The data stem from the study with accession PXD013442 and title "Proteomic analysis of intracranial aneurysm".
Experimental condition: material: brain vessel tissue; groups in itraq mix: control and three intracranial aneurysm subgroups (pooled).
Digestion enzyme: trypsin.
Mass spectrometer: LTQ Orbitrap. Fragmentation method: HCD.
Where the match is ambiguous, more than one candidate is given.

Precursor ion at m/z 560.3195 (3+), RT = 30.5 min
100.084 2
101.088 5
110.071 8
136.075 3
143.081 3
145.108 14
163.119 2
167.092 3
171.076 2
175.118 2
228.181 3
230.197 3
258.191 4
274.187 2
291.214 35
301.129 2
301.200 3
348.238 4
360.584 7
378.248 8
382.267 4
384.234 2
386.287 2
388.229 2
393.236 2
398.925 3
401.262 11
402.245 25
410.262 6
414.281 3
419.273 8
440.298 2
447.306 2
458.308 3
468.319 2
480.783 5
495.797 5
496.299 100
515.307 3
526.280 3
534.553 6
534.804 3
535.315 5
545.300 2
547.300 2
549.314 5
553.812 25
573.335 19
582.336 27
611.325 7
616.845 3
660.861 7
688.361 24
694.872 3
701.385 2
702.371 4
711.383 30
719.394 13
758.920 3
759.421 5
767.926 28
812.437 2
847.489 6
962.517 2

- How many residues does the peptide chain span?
  A total of 10 residues.

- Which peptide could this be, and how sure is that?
  [iTRAQ4plex]-ITVDDK[iTRAQ4plex]HYQK[iTRAQ4plex]
Reliability: 99%

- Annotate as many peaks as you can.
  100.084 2 ?
101.088 5 ?
110.071 8 immonium H
136.075 3 immonium Y
143.081 3 ?
145.108 14 whole tag
163.119 2 ?
167.092 3 ?
171.076 2 ?
175.118 2 ?
228.181 3 ?
230.197 3 a1
258.191 4 b1
274.187 2 y1-17
291.214 35 y1
301.129 2 internal HY
301.200 3 ?
348.238 4 ?
360.584 7 ?
378.248 8 ?
382.267 4 internal K[iTRAQ4plex]H-28
384.234 2 ?
386.287 2 ?
388.229 2 internal DK[iTRAQ4plex]
393.236 2 ?
398.925 3 ?
401.262 11 y2-18
402.245 25 y2-17
410.262 6 internal K[iTRAQ4plex]H
414.281 3 ?
419.273 8 y2
440.298 2 b3-18
447.306 2 ?
458.308 3 b3
468.319 2 ?
480.783 5 b6^2+
495.797 5 ?
496.299 100 y5^2+
515.307 3 ?
526.280 3 ?
534.553 6 ?
534.804 3 ?
535.315 5 ?
545.300 2 y6-17^2+
547.300 2 ?
549.314 5 b7^2+
553.812 25 y6^2+
573.335 19 b4
582.336 27 y3
611.325 7 y7^2+
616.845 3 ?
660.861 7 y8^2+
688.361 24 b5
694.872 3 b9^2+
701.385 2 y4-18
702.371 4 y4-17
711.383 30 y9^2+
719.394 13 y4
758.920 3 ?
759.421 5 ?
767.926 28 ?
812.437 2 ?
847.489 6 ?
962.517 2 ?